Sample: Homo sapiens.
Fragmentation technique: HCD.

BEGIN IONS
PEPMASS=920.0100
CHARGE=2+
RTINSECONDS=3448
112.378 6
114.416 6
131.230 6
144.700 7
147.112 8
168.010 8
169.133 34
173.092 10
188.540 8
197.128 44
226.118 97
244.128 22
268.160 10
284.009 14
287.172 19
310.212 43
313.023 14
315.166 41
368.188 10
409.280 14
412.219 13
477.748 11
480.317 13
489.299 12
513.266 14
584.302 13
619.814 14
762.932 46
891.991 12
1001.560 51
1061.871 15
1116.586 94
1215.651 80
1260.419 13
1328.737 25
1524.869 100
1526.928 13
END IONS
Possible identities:
1. ATAAPVLVDGDLNLGSVVK - 99%
Modifications: none
Formula: C81H139N21O27
Calculated monoisotopic mass: 1838.0149 Da
Mass error: -5.2 ppm
Share of listed intensity explained: 78%
Protein: Cartilage acidic protein 1 (CRTAC1, Q9NQ79)
Order not shown by the fragments: A1-T2, G10-L14, G15-V18
Fragment annotation: y1 = 147.112, y5 = 489.299, y10 = 1001.560, y11 = 1116.586, y12 = 1215.651, y13 = 1328.737, y15 = 1524.869, y15(2+) = 762.932, b2 = 173.092, b3 = 244.128, b4 = 315.166, b5 = 412.219, b3-H2O = 226.118, a4 = 287.172, int. PV-CO = 169.133, int. PV = 197.128, int. PVL = 310.212, int. PVLV = 409.280